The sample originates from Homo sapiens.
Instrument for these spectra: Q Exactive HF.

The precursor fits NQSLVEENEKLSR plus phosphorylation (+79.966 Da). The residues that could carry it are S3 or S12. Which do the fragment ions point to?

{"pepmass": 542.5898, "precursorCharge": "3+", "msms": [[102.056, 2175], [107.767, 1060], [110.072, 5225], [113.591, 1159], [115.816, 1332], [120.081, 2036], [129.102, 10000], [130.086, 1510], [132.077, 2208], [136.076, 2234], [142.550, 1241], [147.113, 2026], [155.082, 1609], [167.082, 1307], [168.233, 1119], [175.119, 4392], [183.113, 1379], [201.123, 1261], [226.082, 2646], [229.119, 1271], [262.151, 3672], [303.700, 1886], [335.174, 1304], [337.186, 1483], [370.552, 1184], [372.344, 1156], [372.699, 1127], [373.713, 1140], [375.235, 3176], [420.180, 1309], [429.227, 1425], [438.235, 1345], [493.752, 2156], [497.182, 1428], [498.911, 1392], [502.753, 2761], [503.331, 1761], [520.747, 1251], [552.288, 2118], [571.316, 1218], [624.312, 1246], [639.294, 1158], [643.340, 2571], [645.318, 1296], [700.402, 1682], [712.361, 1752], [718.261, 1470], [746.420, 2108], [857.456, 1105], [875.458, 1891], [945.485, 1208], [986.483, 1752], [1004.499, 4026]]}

When tested against y2+ at 262.151, y3+ at 375.235 and y8+ at 1004.499, the placement at S3 holds and the placement at S12 does not. Result: site S3, NQS[+79.9663]LVEENEKLSR.

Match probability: 99%
Peaks accounted for:
m/z 175.119: y1+
m/z 262.151: y2+
m/z 375.235: y3+
m/z 503.331: y4+
m/z 746.420: y6+
m/z 373.713: y6++
m/z 875.458: y7+
m/z 438.235: y7++
m/z 1004.499: y8+
m/z 502.753: y8++
m/z 552.288: y9++
m/z 857.456: y7-H2O+
m/z 429.227: y7-H2O++
m/z 986.483: y8-H2O+
m/z 493.752: y8-H2O++
m/z 643.340: y11-H3PO4++
m/z 226.082: b2-NH3+
m/z 102.056: imm(E)